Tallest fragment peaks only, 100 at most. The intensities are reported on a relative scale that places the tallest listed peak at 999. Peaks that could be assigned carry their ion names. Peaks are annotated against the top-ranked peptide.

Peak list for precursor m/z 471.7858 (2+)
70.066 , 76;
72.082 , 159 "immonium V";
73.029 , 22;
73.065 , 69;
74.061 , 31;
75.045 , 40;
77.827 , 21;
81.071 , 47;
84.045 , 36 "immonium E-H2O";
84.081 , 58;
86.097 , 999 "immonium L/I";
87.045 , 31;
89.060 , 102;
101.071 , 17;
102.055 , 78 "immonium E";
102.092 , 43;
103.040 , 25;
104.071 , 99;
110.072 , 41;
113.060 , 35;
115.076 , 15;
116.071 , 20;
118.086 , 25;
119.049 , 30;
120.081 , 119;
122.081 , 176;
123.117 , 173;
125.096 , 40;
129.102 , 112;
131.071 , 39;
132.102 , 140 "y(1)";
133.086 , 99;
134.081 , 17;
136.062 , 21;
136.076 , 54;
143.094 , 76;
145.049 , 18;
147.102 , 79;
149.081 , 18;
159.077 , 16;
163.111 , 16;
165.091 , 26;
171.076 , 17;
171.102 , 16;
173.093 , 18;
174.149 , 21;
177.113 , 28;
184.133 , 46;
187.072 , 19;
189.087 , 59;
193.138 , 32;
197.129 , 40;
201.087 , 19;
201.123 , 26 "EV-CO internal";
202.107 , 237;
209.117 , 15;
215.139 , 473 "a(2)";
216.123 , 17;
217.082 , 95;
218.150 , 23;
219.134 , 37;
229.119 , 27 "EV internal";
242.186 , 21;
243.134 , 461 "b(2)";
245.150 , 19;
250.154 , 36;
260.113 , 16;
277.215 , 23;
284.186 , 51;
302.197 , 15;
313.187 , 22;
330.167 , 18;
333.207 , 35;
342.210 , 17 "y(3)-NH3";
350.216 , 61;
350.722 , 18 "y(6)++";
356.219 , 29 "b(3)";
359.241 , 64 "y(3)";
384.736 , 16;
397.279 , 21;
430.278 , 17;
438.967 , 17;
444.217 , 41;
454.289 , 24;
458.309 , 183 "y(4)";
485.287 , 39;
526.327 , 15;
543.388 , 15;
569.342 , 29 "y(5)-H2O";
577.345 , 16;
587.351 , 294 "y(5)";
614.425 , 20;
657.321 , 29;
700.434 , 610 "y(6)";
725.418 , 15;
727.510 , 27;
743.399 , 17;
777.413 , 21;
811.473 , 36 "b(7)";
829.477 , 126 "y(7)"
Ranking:
  LELEVARL, high
Molecular formula: C42H75N11O13
Error: +2.6 ppm
Explained intensity: 53%
Source protein: Centromere protein F (CENPF, P49454)
Taxon: Homo sapiens
Precursor neutral mass: 941.557 Da
Order not shown by the fragments: A6-R7

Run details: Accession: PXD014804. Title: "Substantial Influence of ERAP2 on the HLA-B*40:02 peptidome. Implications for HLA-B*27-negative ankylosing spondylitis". The sample was taken from Homo sapiens. Sample conditions: strain: HMy2.C1R transfected with HLA-B*40:02; material: B lymphoblastoid cells; extract: HLA class I-bound peptides (W6/32 immunoaffinity, acid elution). These are peptides measured without any protease digest. Acquisition: HCD on Q Exactive.